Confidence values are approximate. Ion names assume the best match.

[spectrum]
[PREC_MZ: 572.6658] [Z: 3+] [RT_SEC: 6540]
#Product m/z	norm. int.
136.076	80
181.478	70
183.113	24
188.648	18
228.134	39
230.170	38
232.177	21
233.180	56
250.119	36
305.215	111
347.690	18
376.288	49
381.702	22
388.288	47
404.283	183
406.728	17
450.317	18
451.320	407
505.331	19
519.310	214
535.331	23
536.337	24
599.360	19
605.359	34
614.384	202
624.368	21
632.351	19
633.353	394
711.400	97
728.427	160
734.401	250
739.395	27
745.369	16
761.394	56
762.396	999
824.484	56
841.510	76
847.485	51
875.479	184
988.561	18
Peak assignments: 451.320 is y1 | 614.384 is y2 | 728.427 is y3 | 841.510 is y4 | 404.283 is b1 | 519.310 is b2 | 633.353 is b3 | 762.396 is b4 | 875.479 is b5 | 988.561 is b6 | 711.400 is y3-NH3 | 824.484 is y4-NH3 | 745.369 is b4-NH3 | 376.288 is a1 | 605.359 is a3 | 734.401 is a4 | 847.485 is a5 | 228.134 is int LN | 136.076 is imm(Y) | 305.215 is intact tag
Possible sequences:
* (tmtpro)-VDNEILNYK(tmtpro) 0.99
PTMs: a TMTpro tag on the N-terminus and a TMTpro tag on K9
Monoisotopic mass: 1714.9751 Da
Cleavages seen: 8 of 8
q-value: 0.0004
Neutral mass: 1714.976 Da

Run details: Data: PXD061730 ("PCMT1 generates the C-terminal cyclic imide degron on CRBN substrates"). Species listed for the study: Homo sapiens and Mus musculus. Sample conditions: run type: fraction series; material: hippocampus; tmt channels: wild type and Crbn knockout mice (4 each); fraction: 7. The digestion used trypsin. MS instrument: Orbitrap Eclipse | fragmentation: HCD.